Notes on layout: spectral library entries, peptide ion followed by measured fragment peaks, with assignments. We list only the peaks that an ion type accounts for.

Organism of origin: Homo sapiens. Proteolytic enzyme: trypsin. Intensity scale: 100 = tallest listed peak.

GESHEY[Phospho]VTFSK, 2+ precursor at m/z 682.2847
(234.142 20) "y2"
(381.213 12) "y3"
(545.736 72) "y8++"
(589.252 100) "y9++"
(633.290 43) "p-H3PO4++"
(673.286 50) "p-H2O++"
(783.237 22) "b6"
(953.397 20) "y7"
(965.346 23) "b8-H2O"
(1112.417 14) "b9-H2O"
(1130.421 14) "b9"
ID confidence: confident